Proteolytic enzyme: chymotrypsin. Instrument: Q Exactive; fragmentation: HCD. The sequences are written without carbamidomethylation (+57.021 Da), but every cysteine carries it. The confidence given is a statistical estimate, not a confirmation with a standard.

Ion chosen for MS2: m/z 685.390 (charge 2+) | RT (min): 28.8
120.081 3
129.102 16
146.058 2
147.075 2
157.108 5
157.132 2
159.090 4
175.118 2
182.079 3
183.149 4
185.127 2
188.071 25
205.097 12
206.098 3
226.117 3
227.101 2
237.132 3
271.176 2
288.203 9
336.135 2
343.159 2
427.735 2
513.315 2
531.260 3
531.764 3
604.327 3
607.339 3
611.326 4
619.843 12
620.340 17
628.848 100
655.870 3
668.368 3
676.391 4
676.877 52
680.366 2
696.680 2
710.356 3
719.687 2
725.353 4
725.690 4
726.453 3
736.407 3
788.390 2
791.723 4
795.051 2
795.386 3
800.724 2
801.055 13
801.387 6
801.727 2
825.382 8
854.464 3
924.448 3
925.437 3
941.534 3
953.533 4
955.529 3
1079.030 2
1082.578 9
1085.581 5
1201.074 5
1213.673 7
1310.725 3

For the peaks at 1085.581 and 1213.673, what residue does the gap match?
The observed gap, 128.092, agrees with the residue mass of lysine (K), 128.095.

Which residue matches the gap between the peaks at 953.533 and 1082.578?
Between the peaks lies a gap of 129.045, matching glutamate (E), for which the residue mass is 129.043.

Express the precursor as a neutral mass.
1368.765 Da. Working: subtract the proton mass 1.00728 from the m/z, then multiply by 2.

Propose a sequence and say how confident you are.
1. RKAQCPIVERL [high, 99%]

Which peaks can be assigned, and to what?
676.877 (p-NH3^2), 620.340 (b10^2 iso1), 619.843 (b10^2), 1082.578 (b9), 288.203 (y2), 1213.673 (y10), 1085.581 (y9), 611.326 (b10-NH3^2), 676.391 (p-H2O^2), 953.533 (b8), 854.464 (b7), 607.339 (y10^2), 726.453 (y6), 271.176 (y2-NH3), 427.735 (b7^2)

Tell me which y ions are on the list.
y2, y6, y9 and y10.

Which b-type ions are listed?
b7, b8, b9 and b10.

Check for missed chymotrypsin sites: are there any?
Zero.